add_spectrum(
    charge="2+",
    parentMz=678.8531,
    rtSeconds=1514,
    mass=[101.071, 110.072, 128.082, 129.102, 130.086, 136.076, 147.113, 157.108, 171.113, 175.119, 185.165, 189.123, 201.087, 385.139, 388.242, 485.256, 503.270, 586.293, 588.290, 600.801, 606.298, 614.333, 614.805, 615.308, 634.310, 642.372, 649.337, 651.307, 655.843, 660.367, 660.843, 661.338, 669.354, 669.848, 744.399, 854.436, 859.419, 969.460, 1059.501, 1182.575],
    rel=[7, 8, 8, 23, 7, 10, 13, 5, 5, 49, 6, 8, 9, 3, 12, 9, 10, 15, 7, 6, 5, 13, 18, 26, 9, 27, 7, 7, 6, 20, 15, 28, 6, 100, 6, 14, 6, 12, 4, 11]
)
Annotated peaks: 175.119 is y1 +R; 388.242 is y3 +GR; 503.270 is y4 +D; 586.293 is y12^2+; 614.805 is y13^2+ +G; 854.436 is b10; 969.460 is b11 +D; 1182.575 is b13 +GR; 157.108 is y1-18; 485.256 is y4-18; 606.298 is y13-17^2+; 669.848 is precursor-18^2+; 615.308 is y13^2+ 13C
Suggested sequence: KGPGAGSALDDGRR (confidence 90%)
Mods: none
Calculated mass: 1355.6906 Da
Precursor mass error: +0.8 ppm
Explained intensity: 51%
Bonds covered: 5 of 13
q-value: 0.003
Protein: AP-2 complex subunit alpha-1 (AP2A1, O95782)
Measured neutral mass: 1355.692 Da

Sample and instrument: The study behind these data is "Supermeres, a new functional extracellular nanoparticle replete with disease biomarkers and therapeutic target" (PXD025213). organism=Homo sapiens. Cleaved with trypsin. Fragmentation by HCD; spectra measured on Q Exactive Plus.